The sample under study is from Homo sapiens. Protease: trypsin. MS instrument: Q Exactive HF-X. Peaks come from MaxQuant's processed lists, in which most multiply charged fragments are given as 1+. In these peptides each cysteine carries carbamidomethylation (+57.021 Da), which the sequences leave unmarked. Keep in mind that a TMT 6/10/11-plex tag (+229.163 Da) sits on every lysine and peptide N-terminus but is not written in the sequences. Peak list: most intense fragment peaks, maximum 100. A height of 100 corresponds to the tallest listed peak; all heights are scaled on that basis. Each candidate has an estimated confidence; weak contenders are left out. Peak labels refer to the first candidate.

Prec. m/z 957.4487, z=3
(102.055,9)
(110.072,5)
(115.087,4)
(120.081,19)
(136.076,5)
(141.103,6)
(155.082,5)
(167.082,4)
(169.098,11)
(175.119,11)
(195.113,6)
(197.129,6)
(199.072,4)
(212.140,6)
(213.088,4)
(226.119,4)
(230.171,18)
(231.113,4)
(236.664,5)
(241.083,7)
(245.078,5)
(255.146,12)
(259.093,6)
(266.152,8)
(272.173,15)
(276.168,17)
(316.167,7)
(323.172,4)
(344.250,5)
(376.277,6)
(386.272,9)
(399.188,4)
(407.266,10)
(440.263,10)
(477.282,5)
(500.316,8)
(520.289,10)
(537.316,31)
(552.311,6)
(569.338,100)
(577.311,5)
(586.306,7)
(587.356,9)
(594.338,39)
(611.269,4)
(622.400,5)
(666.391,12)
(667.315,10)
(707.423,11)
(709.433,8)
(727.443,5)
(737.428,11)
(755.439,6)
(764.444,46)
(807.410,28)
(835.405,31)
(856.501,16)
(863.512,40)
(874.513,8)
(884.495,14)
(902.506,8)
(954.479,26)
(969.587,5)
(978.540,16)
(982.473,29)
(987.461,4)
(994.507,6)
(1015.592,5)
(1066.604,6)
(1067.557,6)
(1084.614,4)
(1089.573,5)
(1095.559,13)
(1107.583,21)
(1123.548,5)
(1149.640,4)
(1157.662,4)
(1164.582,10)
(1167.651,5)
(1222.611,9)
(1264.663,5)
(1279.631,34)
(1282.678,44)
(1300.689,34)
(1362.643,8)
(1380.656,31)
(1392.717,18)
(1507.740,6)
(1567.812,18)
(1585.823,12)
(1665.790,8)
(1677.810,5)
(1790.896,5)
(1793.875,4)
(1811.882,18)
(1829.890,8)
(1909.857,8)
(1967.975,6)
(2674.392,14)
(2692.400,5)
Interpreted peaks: y_1+ +R 175.119; y_2+ +P 272.173; y_4+ +PA 440.263; y_5+ +P 537.316; y_6+ +G 594.338; y_7+ +L 707.423; y_8+ +G 764.444; y_9+ +V 863.512; y_10+ +D 978.540; y_11+ +E 1107.583; y_12+ +D 1222.611; y_13+ +G 1279.631; y_14+ +L 1392.717; y_15+ +D 1507.740; b_1+ +R 386.272; b_2+ +N 500.316; b_3+ +S(+79.97) 667.315; b_5+ +PA 835.405; b_6+ +F 982.473; b_7+ +L 1095.559; y_2-NH3+ 255.146; y_5-NH3+ 520.289; y_6-NH3+ 577.311; y_11-H2O+ 1089.573; y_17-H3PO4+ 1677.810; y_18-H3PO4+ 1790.896; b_3-H3PO4+ 569.338; b_4-H3PO4+ 666.391; b_5-H3PO4+ 737.428; b_6-H3PO4+ 884.495; b_8-H3PO4+ 1084.614; b_8-H2O+ 1164.582; b_10-H3PO4+ 1380.656; b_13-H3PO4+ 1665.790; b_15-H3PO4+ 1909.857; a_5+ 807.410; a_6+ 954.479; a_7+ 1067.557; int PA-CO 141.103; int GP 155.082; int PA 169.098; int PP 195.113; int DE 245.078; int PPA 266.152; int PAF 316.167; int GPPA 323.172; immonium E 102.055; immonium F 120.081; whole tag 230.171
Sequences that fit:
* RNS(+79.97)PAFLST(+79.97)DLGDEDVGLGPPAPR 70%
* RNS(+79.97)PAFLS(+79.97)TDLGDEDVGLGPPAPR 30%
Localization is not certain.